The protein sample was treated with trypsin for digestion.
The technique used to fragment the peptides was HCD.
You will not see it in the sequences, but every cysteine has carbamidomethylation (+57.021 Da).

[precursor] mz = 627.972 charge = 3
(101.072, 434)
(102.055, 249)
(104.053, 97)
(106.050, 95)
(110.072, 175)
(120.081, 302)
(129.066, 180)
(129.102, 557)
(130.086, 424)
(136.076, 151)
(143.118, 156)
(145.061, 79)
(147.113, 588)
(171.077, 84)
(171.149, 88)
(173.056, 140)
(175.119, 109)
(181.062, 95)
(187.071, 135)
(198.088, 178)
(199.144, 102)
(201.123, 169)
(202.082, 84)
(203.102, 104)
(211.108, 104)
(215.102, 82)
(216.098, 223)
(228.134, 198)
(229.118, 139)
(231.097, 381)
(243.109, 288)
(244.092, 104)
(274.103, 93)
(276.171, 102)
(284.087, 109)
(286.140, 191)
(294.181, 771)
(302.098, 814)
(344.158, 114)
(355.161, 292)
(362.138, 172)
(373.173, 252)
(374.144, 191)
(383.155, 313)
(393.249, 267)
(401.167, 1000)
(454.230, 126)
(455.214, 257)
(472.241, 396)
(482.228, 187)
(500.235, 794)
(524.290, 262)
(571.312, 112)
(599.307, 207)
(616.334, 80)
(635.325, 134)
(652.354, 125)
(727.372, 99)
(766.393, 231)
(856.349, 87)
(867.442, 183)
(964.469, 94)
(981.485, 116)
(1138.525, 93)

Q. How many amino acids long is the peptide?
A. Residue count: 17.

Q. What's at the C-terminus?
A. K, lysine.

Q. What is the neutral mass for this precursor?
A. It is 1880.894 Da, since (m/z − 1.00728) × 3 gives that value.

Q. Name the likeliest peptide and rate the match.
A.
- VN[Deamidated]GEVVQSSNTNQMVFK | 99%

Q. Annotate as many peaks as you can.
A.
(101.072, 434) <imm. Q>
(102.055, 249) <imm. E>
(104.053, 97) <imm. M>
(106.050, 95) <unassigned>
(110.072, 175) <unassigned>
(120.081, 302) <imm. F>
(129.066, 180) <unassigned>
(129.102, 557) <y1-18>
(130.086, 424) <y1-17>
(136.076, 151) <unassigned>
(143.118, 156) <unassigned>
(145.061, 79) <N[Deamidated]G-28 internal>
(147.113, 588) <y1>
(171.077, 84) <unassigned>
(171.149, 88) <VV-28 internal>
(173.056, 140) <N[Deamidated]G internal>
(175.119, 109) <unassigned>
(181.062, 95) <unassigned>
(187.071, 135) <GE internal>
(198.088, 178) <QS-18 internal>
(199.144, 102) <VV internal>
(201.123, 169) <EV-28 internal>
(202.082, 84) <SN internal>
(203.102, 104) <unassigned>
(211.108, 104) <EV-18 internal>
(215.102, 82) <b2>
(216.098, 223) <QS internal>
(228.134, 198) <VQ internal>
(229.118, 139) <EV internal>
(231.097, 381) <unassigned>
(243.109, 288) <NQ internal>
(244.092, 104) <unassigned>
(274.103, 93) <unassigned>
(276.171, 102) <y2-18>
(284.087, 109) <N[Deamidated]GE-18 internal>
(286.140, 191) <GEV internal>
(294.181, 771) <y2>
(302.098, 814) <N[Deamidated]GE internal>
(344.158, 114) <TNQ internal>
(355.161, 292) <unassigned>
(362.138, 172) <unassigned>
(373.173, 252) <a4>
(374.144, 191) <unassigned>
(383.155, 313) <b4-18>
(393.249, 267) <y3>
(401.167, 1000) <b4>
(454.230, 126) <unassigned>
(455.214, 257) <unassigned>
(472.241, 396) <a5>
(482.228, 187) <b5-18>
(500.235, 794) <b5>
(524.290, 262) <y4>
(571.312, 112) <a6>
(599.307, 207) <b6>
(616.334, 80) <unassigned>
(635.325, 134) <y5-17>
(652.354, 125) <y5>
(727.372, 99) <b7>
(766.393, 231) <y6>
(856.349, 87) <unassigned>
(867.442, 183) <y7>
(964.469, 94) <y8-17>
(981.485, 116) <y8>
(1138.525, 93) <y10-17>

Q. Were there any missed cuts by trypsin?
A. Zero.